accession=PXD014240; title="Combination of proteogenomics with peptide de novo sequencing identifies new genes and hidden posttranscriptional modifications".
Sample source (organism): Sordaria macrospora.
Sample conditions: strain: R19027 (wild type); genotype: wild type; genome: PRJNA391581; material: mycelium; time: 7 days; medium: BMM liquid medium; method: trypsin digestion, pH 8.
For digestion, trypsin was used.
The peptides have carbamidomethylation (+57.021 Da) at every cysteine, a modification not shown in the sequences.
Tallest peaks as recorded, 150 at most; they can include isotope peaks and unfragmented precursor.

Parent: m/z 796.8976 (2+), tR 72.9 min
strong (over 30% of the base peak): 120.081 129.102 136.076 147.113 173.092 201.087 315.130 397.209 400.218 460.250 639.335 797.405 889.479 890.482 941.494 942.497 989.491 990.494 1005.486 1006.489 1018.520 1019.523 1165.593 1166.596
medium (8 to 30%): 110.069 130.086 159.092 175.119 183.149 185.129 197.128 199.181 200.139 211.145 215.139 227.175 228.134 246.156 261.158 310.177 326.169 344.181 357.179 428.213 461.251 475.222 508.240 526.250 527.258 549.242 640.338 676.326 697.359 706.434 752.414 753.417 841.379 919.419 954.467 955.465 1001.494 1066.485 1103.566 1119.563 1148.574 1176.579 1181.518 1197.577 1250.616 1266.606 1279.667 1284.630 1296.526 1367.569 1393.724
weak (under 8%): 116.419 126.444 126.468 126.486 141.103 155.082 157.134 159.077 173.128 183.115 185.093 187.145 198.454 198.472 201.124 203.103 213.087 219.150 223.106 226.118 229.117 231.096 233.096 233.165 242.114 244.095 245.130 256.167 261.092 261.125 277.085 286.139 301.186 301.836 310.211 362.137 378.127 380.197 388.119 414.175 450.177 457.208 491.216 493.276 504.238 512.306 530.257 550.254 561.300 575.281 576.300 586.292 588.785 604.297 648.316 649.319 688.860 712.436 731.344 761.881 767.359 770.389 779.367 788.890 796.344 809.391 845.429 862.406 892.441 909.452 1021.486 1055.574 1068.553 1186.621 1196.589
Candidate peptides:
1) AENLFEHLLESYK, 90%
Elemental formula: C73H109N17O23
Calculated monoisotopic mass: 1591.7882 Da
Share of listed intensity explained: 44%
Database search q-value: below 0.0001
Order taken from the database: A1-E2
Identified fragments: 315.13: b3, 1166.60: y9 13C, 1018.52: y8, 1165.59: y9, 129.10: y1-18, 889.48: y7, 201.09: b2, 136.08: immonium Y, 147.11: y1, 639.34: y5, 120.08: immonium F, 1019.52: y8 13C, 397.21: y3, 400.22: a4, 890.48: y7 13C, 173.09: a2, 752.41: y6, 310.18: y2, 428.21: b4, 640.34: y5 13C, 526.25: y4, 130.09: y1-17, 841.38: b7, 753.42: y6 13C, 110.07: immonium H, 1001.49: y8-17, 527.26: internal LFEH, 1148.57: y9-17, 954.47: b8, 1266.61: b11-17, 357.18: internal ENL, 508.24: y4-18, 1196.59: b10, 493.28: internal EHLL, 414.18: internal FEH, 575.28: b5
Probable co-eluting peptide: ILADDFGWDVTDAR (2+, m/z 797.38): 175.12: y1, 227.18: b2, 246.16: y2, 561.30: y5, 676.33: y6, 862.41: y7, 1181.52: y10